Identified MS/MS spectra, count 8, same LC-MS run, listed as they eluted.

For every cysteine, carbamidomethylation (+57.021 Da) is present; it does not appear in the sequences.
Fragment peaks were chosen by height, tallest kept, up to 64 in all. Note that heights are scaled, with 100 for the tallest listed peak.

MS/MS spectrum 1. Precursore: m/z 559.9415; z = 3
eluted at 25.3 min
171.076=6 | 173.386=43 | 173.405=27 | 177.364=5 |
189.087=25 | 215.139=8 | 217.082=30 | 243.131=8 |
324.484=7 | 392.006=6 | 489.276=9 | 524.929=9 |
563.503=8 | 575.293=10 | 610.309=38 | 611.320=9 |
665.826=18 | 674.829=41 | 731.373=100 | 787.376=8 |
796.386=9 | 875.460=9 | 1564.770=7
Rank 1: SELEASWKEEGKER
Conf.: 90%
Chemical formula: C71H112N20O27
Intensity explained: 63%
Cleavages seen: 5 of 13
Precursor neutral mass: 1676.803 Da
Ions assigned: y(4) (489.276), y(7) (875.460), y(10)++ (610.309), y(11)++ (674.829), y(12)++ (731.373), b(2) (217.082), y(11)-H2O++ (665.826), y(13)-NH3++ (787.376), a(2) (189.087)

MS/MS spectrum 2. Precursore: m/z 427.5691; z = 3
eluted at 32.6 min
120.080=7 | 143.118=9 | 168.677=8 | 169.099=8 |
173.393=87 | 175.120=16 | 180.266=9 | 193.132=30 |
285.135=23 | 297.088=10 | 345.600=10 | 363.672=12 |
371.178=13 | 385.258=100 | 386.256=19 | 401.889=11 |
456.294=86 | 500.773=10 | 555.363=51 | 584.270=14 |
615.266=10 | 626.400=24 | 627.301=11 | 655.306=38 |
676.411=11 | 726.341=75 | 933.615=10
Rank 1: FHPAMAAVAPIR
Conf.: 99%
Chemical formula: C59H93N17O13S
Intensity explained: 70%
Cleavages seen: 7 of 11
Precursor neutral mass: 1279.685 Da
Ions assigned: y(1) (175.120), y(3) (385.258), y(3)++ (193.132), y(4) (456.294), y(5) (555.363), y(6) (626.400), b(2) (285.135), b(5) (584.270), b(6) (655.306), b(7) (726.341), b(7)++ (363.672), int. PA (169.099), int. PAMA (371.178), imm(F) (120.080)

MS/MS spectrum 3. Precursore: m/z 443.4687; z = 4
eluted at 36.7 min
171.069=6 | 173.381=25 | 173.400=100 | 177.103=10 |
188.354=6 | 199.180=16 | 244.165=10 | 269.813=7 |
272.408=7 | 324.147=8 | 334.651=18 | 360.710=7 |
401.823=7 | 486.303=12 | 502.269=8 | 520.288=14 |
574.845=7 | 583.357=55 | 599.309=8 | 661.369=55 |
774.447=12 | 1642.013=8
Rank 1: GFHWGM(ox)ATFHPTLPR
Conf.: 90%
Chemical formula: C83H115N23O19S
Intensity explained: 26%
Cleavages seen: 4 of 14
Precursor neutral mass: 1769.846 Da
Ions assigned: y(4) (486.303), y(5) (583.357), y(6)++ (360.710), y(9)++ (520.288), b(3)-H2O (324.147), a(2) (177.103)

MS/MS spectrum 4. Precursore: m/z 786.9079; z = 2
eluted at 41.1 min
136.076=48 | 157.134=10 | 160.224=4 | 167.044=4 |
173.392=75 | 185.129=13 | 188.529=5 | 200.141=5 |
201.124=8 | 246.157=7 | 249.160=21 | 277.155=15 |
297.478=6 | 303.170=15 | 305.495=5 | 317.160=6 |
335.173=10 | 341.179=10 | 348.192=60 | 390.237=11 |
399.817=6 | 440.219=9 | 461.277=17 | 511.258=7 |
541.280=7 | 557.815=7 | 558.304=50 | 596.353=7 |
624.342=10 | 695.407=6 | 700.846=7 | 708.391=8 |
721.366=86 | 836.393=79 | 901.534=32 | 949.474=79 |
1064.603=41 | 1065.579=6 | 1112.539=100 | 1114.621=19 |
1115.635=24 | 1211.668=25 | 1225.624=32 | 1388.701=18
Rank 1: ALYLYLDYPSQAR
Conf.: 99%
Chemical formula: C74H109N17O21
Intensity explained: 66%
Cleavages seen: 8 of 12
Precursor neutral mass: 1571.801 Da
Ions assigned: y(2) (246.157), y(5) (558.304), y(6) (721.366), y(7) (836.393), y(8) (949.474), y(9) (1112.539), y(10) (1225.624), y(11) (1388.701), b(2) (185.129), b(3) (348.192), b(4) (461.277), b(5) (624.342), y(5)-NH3 (541.280), a(2) (157.134), int. LY-CO (249.160), int. LY (277.155), int. LYL (390.237), int. YLY (440.219), imm(Y) (136.076)

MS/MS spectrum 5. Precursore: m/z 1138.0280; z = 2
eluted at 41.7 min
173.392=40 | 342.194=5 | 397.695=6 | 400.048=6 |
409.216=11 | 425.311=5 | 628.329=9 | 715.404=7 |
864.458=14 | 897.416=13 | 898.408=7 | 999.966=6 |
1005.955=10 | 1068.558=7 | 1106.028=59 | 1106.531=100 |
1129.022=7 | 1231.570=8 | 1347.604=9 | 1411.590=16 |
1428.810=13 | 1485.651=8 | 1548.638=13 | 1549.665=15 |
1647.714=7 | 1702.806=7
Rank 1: LVSNDVVHGFYM(ox)PEFDFSR
Conf.: 90%
Chemical formula: C104H147N25O31S
Intensity explained: 65%
Cleavages seen: 6 of 18
Precursor neutral mass: 2274.041 Da
Ions assigned: y(3) (409.216), y(7) (897.416), y(11) (1411.590), y(12) (1548.638), y(13) (1647.714), b(6) (628.329), b(8) (864.458), b(10) (1068.558), y(11)-CH4SO (1347.604), p-CH4SO++ (1106.028), p-H2O++ (1129.022), p-CH4SO++ isotope (1106.531)

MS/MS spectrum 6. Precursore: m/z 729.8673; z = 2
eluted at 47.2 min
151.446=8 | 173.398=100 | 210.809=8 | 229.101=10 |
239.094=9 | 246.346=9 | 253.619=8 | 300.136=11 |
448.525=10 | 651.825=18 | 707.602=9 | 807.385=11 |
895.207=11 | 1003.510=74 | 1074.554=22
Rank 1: GVPMAPVMAELMGR
Conf.: 90%
Chemical formula: C62H107N17O17S3
Intensity explained: 43%
Cleavages seen: 4 of 13
Precursor neutral mass: 1457.720 Da
Ions assigned: y(7) (807.385), y(9) (1003.510), y(10) (1074.554), y(12)++ (651.825), int. PMA (300.136)

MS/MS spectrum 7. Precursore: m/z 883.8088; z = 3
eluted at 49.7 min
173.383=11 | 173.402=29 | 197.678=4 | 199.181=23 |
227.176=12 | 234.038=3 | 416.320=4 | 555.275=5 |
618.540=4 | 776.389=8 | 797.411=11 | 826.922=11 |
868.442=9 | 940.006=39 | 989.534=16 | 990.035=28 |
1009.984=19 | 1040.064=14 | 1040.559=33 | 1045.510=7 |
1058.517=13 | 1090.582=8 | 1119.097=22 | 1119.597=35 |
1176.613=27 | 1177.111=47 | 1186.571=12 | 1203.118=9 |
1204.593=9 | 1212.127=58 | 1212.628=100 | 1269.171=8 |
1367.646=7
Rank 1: LLADGTTVLLTTQYLEEADRLASR
Conf.: 90%
Chemical formula: C115H193N31O40
Intensity explained: 76%
Cleavages seen: 9 of 23
Precursor neutral mass: 2648.405 Da
Ions assigned: y(13)++ (776.389), y(14)++ (826.922), y(16)++ (940.006), y(17)++ (989.534), y(18)++ (1040.064), y(19)++ (1090.582), y(20)++ (1119.097), y(21)++ (1176.613), y(22)++ (1212.127), b(2) (227.176), y(22)-H2O++ (1203.118), a(2) (199.181), y(17)++ isotope (990.035), y(18)++ isotope (1040.559), y(20)++ isotope (1119.597), y(21)++ isotope (1177.111), y(22)++ isotope (1212.628)

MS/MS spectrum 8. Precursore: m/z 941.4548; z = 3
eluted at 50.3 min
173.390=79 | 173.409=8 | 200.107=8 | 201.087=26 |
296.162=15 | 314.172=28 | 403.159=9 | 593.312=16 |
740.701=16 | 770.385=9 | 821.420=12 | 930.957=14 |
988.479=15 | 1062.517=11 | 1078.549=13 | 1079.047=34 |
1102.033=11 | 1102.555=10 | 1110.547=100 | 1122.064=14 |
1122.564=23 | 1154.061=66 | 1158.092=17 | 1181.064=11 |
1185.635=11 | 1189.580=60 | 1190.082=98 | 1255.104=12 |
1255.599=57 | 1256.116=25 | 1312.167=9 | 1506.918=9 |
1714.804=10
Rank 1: EALMASPFDFSELQANHILDM(ox)TLGR
Conf.: 90%
Chemical formula: C123H192N32O40S2
Intensity explained: 62%
Cleavages seen: 9 of 24
Precursor neutral mass: 2821.343 Da
Ions assigned: y(5) (593.312), y(7) (821.420), y(16)++ (930.957), y(17)++ (988.479), y(19)++ (1110.547), y(20)++ (1154.061), y(21)++ (1189.580), y(22)++ (1255.104), b(2) (201.087), b(3) (314.172), y(19)-CH4SO++ (1078.549), y(19)-NH3++ (1102.033), y(20)-CH4SO++ (1122.064), y(21)-NH3++ (1181.064), b(3)-H2O (296.162), y(20)-CH4SO++ isotope (1122.564), y(21)++ isotope (1190.082)

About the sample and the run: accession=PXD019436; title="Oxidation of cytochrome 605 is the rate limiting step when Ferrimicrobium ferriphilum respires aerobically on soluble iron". Taxon: Ferrimicrobium acidiphilum DSM 19497. Recorded for this sample: run type: fraction series; strain: DSM 19497; material: cells; fraction: basic reverse phase fraction 02. Digested with trypsin. Fragmentation: HCD; instrument: Orbitrap Fusion.